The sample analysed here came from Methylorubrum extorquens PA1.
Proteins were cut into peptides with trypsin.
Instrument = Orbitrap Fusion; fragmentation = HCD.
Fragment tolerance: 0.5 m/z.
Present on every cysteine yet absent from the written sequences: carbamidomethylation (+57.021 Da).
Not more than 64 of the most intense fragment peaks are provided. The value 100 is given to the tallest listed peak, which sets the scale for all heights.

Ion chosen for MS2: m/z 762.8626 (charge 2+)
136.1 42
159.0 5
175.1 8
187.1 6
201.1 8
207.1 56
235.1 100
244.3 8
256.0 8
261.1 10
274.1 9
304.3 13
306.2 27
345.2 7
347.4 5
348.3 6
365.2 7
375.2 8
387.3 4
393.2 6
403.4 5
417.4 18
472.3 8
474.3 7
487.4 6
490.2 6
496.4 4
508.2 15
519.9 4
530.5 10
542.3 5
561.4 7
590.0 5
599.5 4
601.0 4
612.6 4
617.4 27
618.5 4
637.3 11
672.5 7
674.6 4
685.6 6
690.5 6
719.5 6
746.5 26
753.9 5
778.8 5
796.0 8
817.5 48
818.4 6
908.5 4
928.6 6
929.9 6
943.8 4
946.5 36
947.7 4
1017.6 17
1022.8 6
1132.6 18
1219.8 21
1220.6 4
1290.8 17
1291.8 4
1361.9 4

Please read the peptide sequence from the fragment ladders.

The precursor's neutral mass is 1523.711 Da, given m/z 762.8626 and charge 2+.

Reading the y ions from the C-terminus, with water plus a proton (19.018) as the start:
y1 175.1: +156.1 = R
y2 304.3: +129.2 = E
y3 417.4: +113.1 = L/I
y4 530.5: +113.1 = L/I
y5 617.4: +86.9 = S
y6 746.5: +129.1 = E
y7 817.5: +71.0 = A
y8 946.5: +129.0 = E
y9 1017.6: +71.1 = A
y10 1132.6: +115.0 = D
y11 1219.8: +87.2 = S
y12 1290.8: +71.0 = A
Going from the last y ion to the whole peptide (MH+): 233.9 = a mass that would fit A + Y, or F + S, or H + P, or M(+15.99) + S

b series read N-terminus first; origin at a proton (1.007):
b2 235.1: +234.1 = a mass that would fit A + Y, or F + S, or H + P, or M(+15.99) + S
b3 306.2: +71.1 = A
b4 393.2: +87.0 = S
b5 508.2: +115.0 = D
b ion 908.5: +400.3 = an unresolved gap

Result: <234.1>ASDAEAESLLER, incomplete where a mass is shown. I and L are not distinguished.

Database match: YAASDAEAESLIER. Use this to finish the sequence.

The gap of 234.1 is YA, calculated 234.100.
Calculated mass 1523.710 Da; observed 1523.711 Da.

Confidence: confident
Annotated peaks:
mz,ion
175.1,y1
207.1,a2
235.1,b2
304.3,y2
306.2,b3
365.2,a4
375.2,b4-H2O
393.2,b4
417.4,y3
490.2,b5-H2O
508.2,b5
530.5,y4
561.4,b6-H2O
599.5,y5-H2O
617.4,y5
618.5,y5 M+1
690.5,b7-H2O
746.5,y6
753.9,p-H2O++
817.5,y7
818.4,y7 M+1
908.5,b9
928.6,y8-H2O
946.5,y8
947.7,y8 M+1
1017.6,y9
1132.6,y10
1219.8,y11
1220.6,y11 M+1
1290.8,y12
1291.8,y12 M+1